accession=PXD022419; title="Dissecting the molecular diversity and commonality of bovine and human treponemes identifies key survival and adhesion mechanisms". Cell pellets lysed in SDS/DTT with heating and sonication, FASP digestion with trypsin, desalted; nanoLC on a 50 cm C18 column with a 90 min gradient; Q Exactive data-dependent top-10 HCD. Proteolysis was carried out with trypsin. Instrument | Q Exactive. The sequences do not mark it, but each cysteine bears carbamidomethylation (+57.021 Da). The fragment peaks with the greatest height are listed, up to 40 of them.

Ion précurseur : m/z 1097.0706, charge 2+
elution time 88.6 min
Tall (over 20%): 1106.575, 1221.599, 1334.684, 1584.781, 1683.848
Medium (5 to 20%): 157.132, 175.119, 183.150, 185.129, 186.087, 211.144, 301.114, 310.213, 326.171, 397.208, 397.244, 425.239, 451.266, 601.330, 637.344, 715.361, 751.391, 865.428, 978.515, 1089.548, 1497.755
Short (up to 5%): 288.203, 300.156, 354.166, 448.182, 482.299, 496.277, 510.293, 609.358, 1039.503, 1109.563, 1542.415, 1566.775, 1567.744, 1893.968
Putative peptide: AIDPIVSYIDQLNNWYIR, probability 99%
Precursor error: +0.0 ppm; Intensity explained: 89%; Bond coverage: 16 of 17; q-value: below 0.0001; Precursor neutral mass: 2192.127 Da
Peaks accounted for: 175.119 (y1+), 288.203 (y2+), 451.266 (y3+), 637.344 (y4+), 751.391 (y5+), 865.428 (y6+), 978.515 (y7+), 1106.575 (y8+), 1221.599 (y9+), 1334.684 (y10+), 1497.755 (y11+), 1584.781 (y12+), 1683.848 (y13+), 1893.968 (y15+), 185.129 (b2+), 300.156 (b3+), 397.208 (b4+), 510.293 (b5+), 609.358 (b6+), 1089.548 (y8-NH3+), 1566.775 (y12-H2O+), 1567.744 (y12-NH3+), 157.132 (a2+), 482.299 (a5+), 183.150 (int(PI-CO)), 211.144 (int(PI)), 310.213 (int(PIV)), 326.171 (int(IDP)), 397.244 (int(PIVS)), 425.239 (int(DPIV))